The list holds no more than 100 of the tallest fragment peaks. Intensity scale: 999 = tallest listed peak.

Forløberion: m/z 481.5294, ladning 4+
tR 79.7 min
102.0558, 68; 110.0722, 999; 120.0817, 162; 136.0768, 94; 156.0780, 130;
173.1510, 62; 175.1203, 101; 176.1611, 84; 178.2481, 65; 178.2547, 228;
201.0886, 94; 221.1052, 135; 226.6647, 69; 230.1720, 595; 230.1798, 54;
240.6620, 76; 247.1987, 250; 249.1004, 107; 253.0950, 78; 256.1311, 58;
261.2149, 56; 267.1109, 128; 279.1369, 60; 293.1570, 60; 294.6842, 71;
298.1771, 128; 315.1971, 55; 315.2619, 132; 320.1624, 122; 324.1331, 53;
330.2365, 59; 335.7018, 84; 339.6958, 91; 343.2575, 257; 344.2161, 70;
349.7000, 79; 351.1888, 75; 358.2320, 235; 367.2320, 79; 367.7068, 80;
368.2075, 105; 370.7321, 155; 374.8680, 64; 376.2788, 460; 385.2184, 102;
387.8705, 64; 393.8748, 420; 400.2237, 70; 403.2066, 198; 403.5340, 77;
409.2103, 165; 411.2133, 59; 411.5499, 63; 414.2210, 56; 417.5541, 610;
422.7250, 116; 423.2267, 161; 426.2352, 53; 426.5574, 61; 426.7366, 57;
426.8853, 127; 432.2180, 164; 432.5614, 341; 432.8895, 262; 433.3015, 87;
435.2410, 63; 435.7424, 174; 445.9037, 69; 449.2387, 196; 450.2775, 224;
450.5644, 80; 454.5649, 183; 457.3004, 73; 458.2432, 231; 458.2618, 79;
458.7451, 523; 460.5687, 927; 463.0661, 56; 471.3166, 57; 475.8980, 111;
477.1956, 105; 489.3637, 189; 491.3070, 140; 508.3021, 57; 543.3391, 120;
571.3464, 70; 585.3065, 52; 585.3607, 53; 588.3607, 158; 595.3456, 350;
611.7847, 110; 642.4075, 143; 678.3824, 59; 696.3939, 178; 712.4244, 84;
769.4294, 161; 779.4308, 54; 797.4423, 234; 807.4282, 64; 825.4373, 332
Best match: (tmt)-HAM(ox)IAPGLGLEPDK(tmt) [70%]
Annotation: 102.0558 imm(E) | 110.0722 imm(H) | 230.1720 whole tag | 293.1570 b(3)^2 | 294.6842 y(3)^2 | 349.7000 b(4)^2 | 367.2320 b(1) | 376.2788 y(1) | 385.2184 b(5)^2 | 435.7424 y(6)-17^2 | 491.3070 y(2) | 585.3065 b(3) | 588.3607 y(3) | 769.4294 b(5)

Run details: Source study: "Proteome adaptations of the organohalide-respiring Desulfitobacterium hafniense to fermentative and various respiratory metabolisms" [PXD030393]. The sample is from Desulfitobacterium hafniense DCB-2. Recorded for this sample: strain: DCB-2; material: cells; extract: OFF-Gel peptide fraction; fraction: 05. Proteolytic enzyme: trypsin. Instrument: Orbitrap Fusion Lumos, HCD.